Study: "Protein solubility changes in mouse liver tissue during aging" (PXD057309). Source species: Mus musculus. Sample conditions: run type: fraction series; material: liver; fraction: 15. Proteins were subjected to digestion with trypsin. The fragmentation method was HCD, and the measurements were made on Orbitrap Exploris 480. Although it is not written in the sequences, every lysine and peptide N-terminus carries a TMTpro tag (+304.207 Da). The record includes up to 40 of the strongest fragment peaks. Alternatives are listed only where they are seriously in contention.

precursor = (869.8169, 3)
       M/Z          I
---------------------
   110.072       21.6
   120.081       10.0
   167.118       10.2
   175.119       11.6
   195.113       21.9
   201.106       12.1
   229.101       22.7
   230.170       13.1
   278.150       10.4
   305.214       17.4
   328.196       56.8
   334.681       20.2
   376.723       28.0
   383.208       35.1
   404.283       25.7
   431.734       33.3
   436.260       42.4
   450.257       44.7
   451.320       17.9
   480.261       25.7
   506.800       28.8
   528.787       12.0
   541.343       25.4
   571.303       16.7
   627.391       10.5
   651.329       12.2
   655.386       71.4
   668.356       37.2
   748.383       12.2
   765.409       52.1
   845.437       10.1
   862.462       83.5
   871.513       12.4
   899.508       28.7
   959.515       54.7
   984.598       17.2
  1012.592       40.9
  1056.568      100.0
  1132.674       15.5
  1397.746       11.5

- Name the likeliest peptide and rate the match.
  VHNPFLPTPMLPPPPPPPMAR
Reliability: near certain, 99%

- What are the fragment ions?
  110.072 -> Imm-H; 120.081 -> Imm-F; 167.118 -> PP-CO internal; 175.119 -> y1; 195.113 -> PP internal; 201.106 -> PM-CO internal; 229.101 -> PM internal; 305.214 -> tag ion; 328.196 -> b3++; 334.681 -> y6++; 376.723 -> b4++; 383.208 -> y7++; 404.283 -> b1; 431.734 -> y8++; 450.257 -> b5++; 480.261 -> y9++; 506.800 -> b6++; 528.787 -> y10++; 541.343 -> b2; 571.303 -> y5; 627.391 -> a3; 651.329 -> y6-NH3; 655.386 -> b3; 668.356 -> y6; 748.383 -> y7-NH3; 765.409 -> y7; 845.437 -> y8-NH3; 862.462 -> y8; 871.513 -> a5; 899.508 -> b5; 959.515 -> y9; 984.598 -> a6; 1012.592 -> b6; 1056.568 -> y10; 1397.746 -> y13

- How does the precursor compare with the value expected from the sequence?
  The computed m/z is 869.8136; the error is therefore +3.8 ppm.

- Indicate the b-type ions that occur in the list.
  b1, b2, b3, b4, b5 and b6.

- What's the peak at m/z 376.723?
  The ion b4++ accounts for m/z 376.723: the first 4 residues (VHNP), charge 2+.